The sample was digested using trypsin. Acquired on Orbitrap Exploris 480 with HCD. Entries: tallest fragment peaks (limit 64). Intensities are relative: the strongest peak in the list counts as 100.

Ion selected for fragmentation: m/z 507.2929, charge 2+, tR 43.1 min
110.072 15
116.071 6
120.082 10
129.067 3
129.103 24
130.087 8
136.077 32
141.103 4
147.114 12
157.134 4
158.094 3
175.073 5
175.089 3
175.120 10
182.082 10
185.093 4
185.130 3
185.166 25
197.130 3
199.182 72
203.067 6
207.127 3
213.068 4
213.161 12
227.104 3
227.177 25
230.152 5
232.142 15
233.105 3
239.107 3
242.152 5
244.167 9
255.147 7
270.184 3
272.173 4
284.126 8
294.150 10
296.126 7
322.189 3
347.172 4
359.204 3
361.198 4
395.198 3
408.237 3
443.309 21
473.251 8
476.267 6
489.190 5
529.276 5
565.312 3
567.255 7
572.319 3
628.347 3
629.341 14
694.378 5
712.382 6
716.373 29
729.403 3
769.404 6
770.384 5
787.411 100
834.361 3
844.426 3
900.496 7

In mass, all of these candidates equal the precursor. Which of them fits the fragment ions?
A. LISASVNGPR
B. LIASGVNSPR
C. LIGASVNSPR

B fits best. Matches (b and y ions) = 6 for A, 10 for B and 8 for C.

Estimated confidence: near certain, 99%
Fragment ions: 157.134: internal IA-CO, 158.094: y1-NH3, 175.120: y1, 185.093: internal SP, 185.130: internal IA, 199.182: a2, 227.177: b2, 255.147: y2-NH3, 272.173: y2, 359.204: y3, 473.251: y4, 572.319: y5, 629.341: y6, 716.373: y7, 769.404: y8-H2O, 770.384: y8-NH3, 787.411: y8, 900.496: y9